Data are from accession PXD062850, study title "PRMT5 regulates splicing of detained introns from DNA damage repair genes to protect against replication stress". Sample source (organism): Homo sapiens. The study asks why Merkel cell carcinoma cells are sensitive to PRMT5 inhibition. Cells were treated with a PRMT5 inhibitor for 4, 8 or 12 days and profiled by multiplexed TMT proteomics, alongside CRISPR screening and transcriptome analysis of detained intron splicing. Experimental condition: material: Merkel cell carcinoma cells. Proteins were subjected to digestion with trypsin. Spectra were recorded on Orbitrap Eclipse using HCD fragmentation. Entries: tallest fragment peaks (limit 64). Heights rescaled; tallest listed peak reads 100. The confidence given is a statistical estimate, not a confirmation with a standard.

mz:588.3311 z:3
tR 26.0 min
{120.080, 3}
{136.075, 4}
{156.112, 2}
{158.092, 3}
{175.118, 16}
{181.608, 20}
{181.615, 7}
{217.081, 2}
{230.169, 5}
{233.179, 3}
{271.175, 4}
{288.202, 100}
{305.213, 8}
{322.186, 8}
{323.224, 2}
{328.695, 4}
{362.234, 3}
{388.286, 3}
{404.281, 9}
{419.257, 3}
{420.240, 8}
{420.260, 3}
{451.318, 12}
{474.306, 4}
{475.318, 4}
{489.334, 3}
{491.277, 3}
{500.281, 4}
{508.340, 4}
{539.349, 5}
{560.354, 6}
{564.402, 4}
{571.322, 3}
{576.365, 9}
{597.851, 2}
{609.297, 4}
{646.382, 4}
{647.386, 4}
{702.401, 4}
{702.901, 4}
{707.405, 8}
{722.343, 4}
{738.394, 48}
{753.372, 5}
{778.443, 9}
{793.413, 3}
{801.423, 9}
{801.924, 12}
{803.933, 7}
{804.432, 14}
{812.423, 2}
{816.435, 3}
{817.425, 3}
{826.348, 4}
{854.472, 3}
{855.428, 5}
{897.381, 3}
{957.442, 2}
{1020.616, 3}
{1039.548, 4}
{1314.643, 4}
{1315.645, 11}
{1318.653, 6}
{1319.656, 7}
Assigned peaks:
mz,ion
175.118,y1
288.202,y2
500.281,y4
328.695,y5(2+)
576.365,b3
707.405,b4
778.443,b5
738.394,b11(2+)
158.092,y1-NH3
271.175,y2-NH3
855.428,y7-NH3
1039.548,y9-NH3
217.081,internal SE
305.213,whole tag
Candidates: {"[+304.2071]-TLGMAISERPDLR": 0.99}
Formula: C69[13C]7H132N20[15N]2O23S | Monoisotopic mass: 1761.9732 Da | Intensity explained: 47% | Backbone bonds with an ion: 7 of 12 | Protein match: RRP12-like protein (RRP12, Q5JTH9) | Position in protein: 646-658 | Species: Homo sapiens | Neutral mass: 1761.971 Da